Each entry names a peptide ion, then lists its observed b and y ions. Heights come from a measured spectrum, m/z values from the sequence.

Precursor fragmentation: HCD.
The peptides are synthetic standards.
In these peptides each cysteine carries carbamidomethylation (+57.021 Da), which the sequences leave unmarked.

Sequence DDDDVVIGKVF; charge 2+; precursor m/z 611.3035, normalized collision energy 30
166.086 -- 41 <y1>
231.061 -- 46 <b2>
265.155 -- 18 <y2>
346.088 -- 35 <b3>
393.250 -- 11 <y3>
450.271 -- 59 <y4>
461.115 -- 100 <b4>
560.183 -- 53 <b5>
563.355 -- 42 <y5>
659.252 -- 29 <b6>
662.424 -- 49 <y6>
761.492 -- 8 <y7>
772.336 -- 7 <b7>
829.357 -- 3 <b8>
876.519 -- 4 <y8>
957.452 -- 2 <b9>
991.546 -- 4 <y9>
1056.521 -- 13 <b10>

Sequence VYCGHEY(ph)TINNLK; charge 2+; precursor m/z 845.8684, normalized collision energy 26
147.113 -- 23 <y1>
260.197 -- 10 <y2>
263.139 -- 7 <b2>
374.240 -- 7 <y3>
423.170 -- 11 <b3>
488.283 -- 8 <y4>
606.276 -- 8 <y9(2+)>
617.250 -- 24 <b5>
714.802 -- 100 <y11(2+)>
716.274 -- 31 <b11(2+)>
746.293 -- 11 <b6>
772.816 -- 14 <b12(2+)>
796.334 -- 44 <y12(2+)>
989.322 -- 27 <b7>
1090.370 -- 8 <b8>
1203.454 -- 19 <b9>
1268.567 -- 27 <y10>
1317.497 -- 12 <b10>
1431.540 -- 9 <b11>

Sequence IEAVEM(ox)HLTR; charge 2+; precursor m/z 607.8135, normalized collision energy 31
175.119 -- 39 <y1>
243.134 -- 100 <b2>
276.167 -- 24 <y2>
314.171 -- 50 <b3>
389.251 -- 17 <y3>
401.697 -- 15 <y6(2+)>
451.232 -- 21 <y7(2+)>
486.750 -- 55 <y8(2+)>
526.310 -- 24 <y4>
551.271 -- 34 <y9(2+)>
673.345 -- 27 <y5>
802.388 -- 73 <y6>
826.376 -- 6 <b7>
901.456 -- 30 <y7>
939.460 -- 8 <b8>
972.493 -- 84 <y8>
1101.536 -- 28 <y9>

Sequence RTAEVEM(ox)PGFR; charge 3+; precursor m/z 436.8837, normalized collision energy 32
175.119 -- 13 <y1>
238.634 -- 12 <y4(2+)>
312.152 -- 2 <y5(2+)>
322.187 -- 4 <y2>
329.193 -- 7 <b3>
379.209 -- 12 <y3>
458.236 -- 60 <b4>
476.262 -- 100 <y4>
557.304 -- 37 <b5>
623.297 -- 7 <y5>
686.347 -- 40 <b6>
752.340 -- 2 <y6>
833.382 -- 2 <b7>